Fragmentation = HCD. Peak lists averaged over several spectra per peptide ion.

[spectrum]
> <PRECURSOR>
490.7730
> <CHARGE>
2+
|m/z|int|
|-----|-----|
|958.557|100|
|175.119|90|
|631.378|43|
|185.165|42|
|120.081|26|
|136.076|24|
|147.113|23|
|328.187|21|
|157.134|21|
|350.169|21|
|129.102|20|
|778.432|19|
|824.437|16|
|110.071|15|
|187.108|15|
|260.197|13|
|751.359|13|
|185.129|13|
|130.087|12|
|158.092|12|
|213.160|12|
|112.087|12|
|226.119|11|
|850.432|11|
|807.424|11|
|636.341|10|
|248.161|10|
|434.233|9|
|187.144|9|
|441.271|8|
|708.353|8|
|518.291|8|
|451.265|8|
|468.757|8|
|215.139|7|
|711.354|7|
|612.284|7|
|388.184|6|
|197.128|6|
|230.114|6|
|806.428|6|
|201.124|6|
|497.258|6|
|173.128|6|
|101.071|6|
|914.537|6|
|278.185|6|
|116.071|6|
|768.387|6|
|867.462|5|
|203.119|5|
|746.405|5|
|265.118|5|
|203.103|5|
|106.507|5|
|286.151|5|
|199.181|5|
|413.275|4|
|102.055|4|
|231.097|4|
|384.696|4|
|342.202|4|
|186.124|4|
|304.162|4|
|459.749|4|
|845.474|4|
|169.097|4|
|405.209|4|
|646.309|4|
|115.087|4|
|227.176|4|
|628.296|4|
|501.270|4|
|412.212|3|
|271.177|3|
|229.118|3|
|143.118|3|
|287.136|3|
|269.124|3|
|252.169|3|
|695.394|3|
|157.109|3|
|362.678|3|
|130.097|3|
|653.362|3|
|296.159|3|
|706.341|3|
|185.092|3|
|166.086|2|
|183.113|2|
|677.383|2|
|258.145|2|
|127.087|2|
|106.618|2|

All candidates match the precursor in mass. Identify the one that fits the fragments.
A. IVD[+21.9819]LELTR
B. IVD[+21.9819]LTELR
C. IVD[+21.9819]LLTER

The answer is IVD[+21.9819]LLTER, option C.

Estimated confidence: 99%
Identified fragments: [(175.119, "y1"), (304.162, "y2"), (405.209, "y3"), (518.291, "y4"), (631.378, "y5"), (768.387, "y6"), (384.696, "y6++"), (867.462, "y7"), (434.233, "y7++"), (213.160, "b2"), (350.169, "b3"), (677.383, "b6"), (806.428, "b7"), (157.109, "y1-H2O"), (158.092, "y1-NH3"), (286.151, "y2-H2O"), (287.136, "y2-NH3"), (388.184, "y3-NH3"), (501.270, "y4-NH3"), (751.359, "y6-NH3"), (850.432, "y7-NH3"), (185.165, "a2"), (778.432, "a7"), (102.055, "E immonium"), (112.087, "R-NH3 immonium")]